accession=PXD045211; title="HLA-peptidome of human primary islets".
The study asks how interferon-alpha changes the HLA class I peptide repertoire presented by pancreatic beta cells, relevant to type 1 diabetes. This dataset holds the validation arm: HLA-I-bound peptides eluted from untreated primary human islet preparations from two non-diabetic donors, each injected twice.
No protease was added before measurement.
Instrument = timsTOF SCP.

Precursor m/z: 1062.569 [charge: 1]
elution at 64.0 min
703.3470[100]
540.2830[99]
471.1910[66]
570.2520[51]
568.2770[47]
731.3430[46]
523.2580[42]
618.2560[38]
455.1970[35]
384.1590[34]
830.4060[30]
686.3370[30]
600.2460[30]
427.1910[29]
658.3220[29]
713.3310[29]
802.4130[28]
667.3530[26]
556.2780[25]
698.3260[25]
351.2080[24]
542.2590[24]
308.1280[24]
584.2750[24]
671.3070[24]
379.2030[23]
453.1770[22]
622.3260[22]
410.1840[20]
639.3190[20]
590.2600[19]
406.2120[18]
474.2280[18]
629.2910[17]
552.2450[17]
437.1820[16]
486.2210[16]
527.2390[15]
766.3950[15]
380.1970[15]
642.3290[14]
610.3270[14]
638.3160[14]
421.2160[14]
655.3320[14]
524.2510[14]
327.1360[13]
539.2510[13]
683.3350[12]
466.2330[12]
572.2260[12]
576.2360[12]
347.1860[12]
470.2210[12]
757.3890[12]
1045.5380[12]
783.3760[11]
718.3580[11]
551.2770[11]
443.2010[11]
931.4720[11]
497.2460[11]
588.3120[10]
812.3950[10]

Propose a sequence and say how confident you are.
- FLSGYYVTL (secure, 99%)

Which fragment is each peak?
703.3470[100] a6
540.2830[99] a5
471.1910[66] ?
570.2520[51] ?
568.2770[47] b5
731.3430[46] b6
523.2580[42] ?
618.2560[38] ?
455.1970[35] ?
384.1590[34] ?
830.4060[30] b7
686.3370[30] ?
600.2460[30] ?
427.1910[29] ?
658.3220[29] y5
713.3310[29] b6-H2O
802.4130[28] y7
667.3530[26] ?
556.2780[25] ?
698.3260[25] ?
351.2080[24] ?
542.2590[24] ?
308.1280[24] ?
584.2750[24] ?
671.3070[24] ?
379.2030[23] ?
453.1770[22] ?
622.3260[22] ?
410.1840[20] ?
639.3190[20] ?
590.2600[19] ?
406.2120[18] ?
474.2280[18] ?
629.2910[17] ?
552.2450[17] ?
437.1820[16] ?
486.2210[16] ?
527.2390[15] ?
766.3950[15] ?
380.1970[15] ?
642.3290[14] ?
610.3270[14] ?
638.3160[14] ?
421.2160[14] ?
655.3320[14] ?
524.2510[14] ?
327.1360[13] ?
539.2510[13] ?
683.3350[12] ?
466.2330[12] ?
572.2260[12] ?
576.2360[12] ?
347.1860[12] ?
470.2210[12] ?
757.3890[12] ?
1045.5380[12] precursor-NH3
783.3760[11] ?
718.3580[11] ?
551.2770[11] ?
443.2010[11] ?
931.4720[11] b8
497.2460[11] ?
588.3120[10] ?
812.3950[10] b7-H2O